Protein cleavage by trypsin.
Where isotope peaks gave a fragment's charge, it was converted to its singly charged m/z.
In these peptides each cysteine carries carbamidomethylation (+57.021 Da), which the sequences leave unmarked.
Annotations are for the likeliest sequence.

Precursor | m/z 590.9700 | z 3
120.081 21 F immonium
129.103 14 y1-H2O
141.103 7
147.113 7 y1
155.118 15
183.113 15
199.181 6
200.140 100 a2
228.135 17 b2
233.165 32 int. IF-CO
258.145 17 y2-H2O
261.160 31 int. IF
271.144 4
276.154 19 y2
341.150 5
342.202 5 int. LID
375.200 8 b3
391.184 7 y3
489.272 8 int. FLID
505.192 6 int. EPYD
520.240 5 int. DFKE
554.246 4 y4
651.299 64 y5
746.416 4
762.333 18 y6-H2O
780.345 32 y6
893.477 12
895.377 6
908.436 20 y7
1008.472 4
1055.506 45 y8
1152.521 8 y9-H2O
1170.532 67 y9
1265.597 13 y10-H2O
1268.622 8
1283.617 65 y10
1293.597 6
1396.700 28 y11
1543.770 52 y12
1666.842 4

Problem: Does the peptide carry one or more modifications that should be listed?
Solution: None.

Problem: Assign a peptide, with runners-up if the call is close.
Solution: NIFLIDFKEPYDEK
Certainty: almost certain

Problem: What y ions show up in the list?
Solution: y1, y2, y3, y4, y5, y6, y7, y8, y9, y10, y11 and y12.

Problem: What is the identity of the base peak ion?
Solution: The peak at m/z 200.140 comes from a2, that is, the first 2 residues (NI), charge 1+, minus CO.

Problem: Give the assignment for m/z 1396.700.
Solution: m/z 1396.700: y11, the last 11 residues (LIDFKEPYDEK), charge 1+.